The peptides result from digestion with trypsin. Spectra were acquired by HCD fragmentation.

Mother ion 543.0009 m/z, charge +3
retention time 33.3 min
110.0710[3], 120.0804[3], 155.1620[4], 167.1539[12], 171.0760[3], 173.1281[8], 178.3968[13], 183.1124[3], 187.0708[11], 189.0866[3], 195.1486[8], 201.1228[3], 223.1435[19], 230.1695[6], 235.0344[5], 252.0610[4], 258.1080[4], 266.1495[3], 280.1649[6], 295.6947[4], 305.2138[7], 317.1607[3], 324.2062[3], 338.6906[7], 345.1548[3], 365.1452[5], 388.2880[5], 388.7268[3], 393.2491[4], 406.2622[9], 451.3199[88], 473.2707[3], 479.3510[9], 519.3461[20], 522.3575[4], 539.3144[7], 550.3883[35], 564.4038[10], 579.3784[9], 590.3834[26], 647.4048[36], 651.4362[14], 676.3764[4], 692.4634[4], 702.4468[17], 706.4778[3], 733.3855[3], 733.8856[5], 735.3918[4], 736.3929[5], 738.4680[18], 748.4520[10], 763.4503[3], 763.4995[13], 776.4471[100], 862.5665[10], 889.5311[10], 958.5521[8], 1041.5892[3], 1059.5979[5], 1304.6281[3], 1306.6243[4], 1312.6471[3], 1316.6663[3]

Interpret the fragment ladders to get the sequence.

The precursor, m/z 543.0009 with charge state 3+, has neutral mass 1625.981 Da.

The y ladder begins at 19.018 (water plus a proton) and is read from the C-terminus:
y1 451.3199: +432.3021 = K(+304.21)
y2 550.3883: +99.0684 = V
y3 651.4362: +101.0479 = T
y4 738.4680: +87.0318 = S
From the last y ion to the whole peptide (MH+): 888.52 = an open gap

b ladder (N-terminus first), start = proton (1.007):
b1 406.2622: +405.2549 = T with the terminal +304.21
b2 519.3461: +113.0839 = L/I
b3 590.3834: +71.0373 = A
b4 647.4048: +57.0214 = G
b5 776.4471: +129.0423 = E
b6 889.5311: +113.0840 = L/I

So the match is (tmtpro)-TLAGELSTVK(tmtpro), and its mass works out to 1625.985 Da. The masses do not tell L from I, so that choice is not read from the ladders.

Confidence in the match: 0.99
Fragment annotation: {"171.0760": "int. ST-H2O", "173.1281": "int. LS-CO", "183.1124": "int. LS-H2O", "187.0708": "int. GE", "189.0866": "int. ST", "201.1228": "int. LS", "258.1080": "int. AGE", "305.2138": "cleaved tag", "406.2622": "b1", "451.3199": "y1", "519.3461": "b2", "550.3883": "y2", "590.3834": "b3", "647.4048": "b4", "651.4362": "y3", "738.4680": "y4", "748.4520": "a5", "776.4471": "b5", "889.5311": "b6", "958.5521": "b7-H2O", "1059.5979": "b8-H2O"}